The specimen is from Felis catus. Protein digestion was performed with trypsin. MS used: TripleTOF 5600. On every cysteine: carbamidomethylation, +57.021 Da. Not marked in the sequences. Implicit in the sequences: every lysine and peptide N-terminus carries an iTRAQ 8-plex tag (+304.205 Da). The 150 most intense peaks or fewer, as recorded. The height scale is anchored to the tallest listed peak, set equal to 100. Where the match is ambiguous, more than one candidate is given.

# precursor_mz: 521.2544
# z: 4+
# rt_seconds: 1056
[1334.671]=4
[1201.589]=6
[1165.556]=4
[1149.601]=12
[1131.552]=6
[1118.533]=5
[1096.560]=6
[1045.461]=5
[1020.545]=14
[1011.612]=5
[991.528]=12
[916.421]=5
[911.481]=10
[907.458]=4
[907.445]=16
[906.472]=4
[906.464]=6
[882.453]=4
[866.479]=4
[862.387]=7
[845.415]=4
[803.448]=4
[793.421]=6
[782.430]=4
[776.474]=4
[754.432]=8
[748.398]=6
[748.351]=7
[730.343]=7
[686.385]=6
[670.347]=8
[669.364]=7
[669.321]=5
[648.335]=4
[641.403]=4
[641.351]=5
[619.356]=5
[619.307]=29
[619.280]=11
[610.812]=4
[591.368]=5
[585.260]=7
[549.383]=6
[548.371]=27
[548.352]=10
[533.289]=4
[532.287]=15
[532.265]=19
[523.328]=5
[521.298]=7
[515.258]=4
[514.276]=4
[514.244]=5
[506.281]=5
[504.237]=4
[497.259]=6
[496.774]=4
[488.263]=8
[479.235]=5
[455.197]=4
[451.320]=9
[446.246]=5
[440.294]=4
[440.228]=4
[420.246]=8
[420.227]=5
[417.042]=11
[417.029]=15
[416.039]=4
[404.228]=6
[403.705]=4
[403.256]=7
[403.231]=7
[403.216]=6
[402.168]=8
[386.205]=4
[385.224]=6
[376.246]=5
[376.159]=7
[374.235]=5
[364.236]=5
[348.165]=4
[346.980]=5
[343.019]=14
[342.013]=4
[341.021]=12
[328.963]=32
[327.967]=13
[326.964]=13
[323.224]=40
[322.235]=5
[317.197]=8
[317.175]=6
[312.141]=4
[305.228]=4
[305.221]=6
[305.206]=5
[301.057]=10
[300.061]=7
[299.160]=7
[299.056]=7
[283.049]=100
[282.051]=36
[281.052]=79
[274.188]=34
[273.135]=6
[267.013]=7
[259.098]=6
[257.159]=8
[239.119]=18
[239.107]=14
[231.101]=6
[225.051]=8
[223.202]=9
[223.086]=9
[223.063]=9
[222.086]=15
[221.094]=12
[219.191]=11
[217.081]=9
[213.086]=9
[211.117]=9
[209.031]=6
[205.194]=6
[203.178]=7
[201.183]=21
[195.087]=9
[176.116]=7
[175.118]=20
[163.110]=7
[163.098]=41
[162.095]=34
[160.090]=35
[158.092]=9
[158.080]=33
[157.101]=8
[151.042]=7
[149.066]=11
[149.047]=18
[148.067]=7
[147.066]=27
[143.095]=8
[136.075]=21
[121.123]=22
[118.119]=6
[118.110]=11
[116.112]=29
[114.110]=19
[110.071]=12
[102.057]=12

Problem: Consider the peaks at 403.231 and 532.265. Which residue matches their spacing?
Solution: The gap equals 129.034 and corresponds to glutamate (E), which has a residue mass of 129.043.

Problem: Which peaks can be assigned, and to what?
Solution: 175.118 y1 +R; 274.188 y2 +V; 403.231 y3 +E; 532.265 y4 +E; 619.307 y5 +S; 748.351 y6 +E; 862.387 y7 +N; 793.421 b4; 907.445 b5 +N; 1020.545 b6 +I; 1149.601 b7 +E; 610.812 b8(2+) +A; 1334.671 b9 +N; 158.092 y1-NH3; 257.159 y2-NH3; 385.224 y3-H2O; 386.205 y3-NH3; 730.343 y6-H2O; 916.421 y8-NH3; 1045.461 y9-NH3; 1131.552 b7-H2O; 110.071 Imm-H; 136.075 Imm-Y; 114.110 tag reporter; 116.112 tag reporter; 118.110 tag reporter; 118.119 tag reporter; 121.123 tag reporter

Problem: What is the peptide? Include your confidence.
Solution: THYSNIEANESEEVR 99%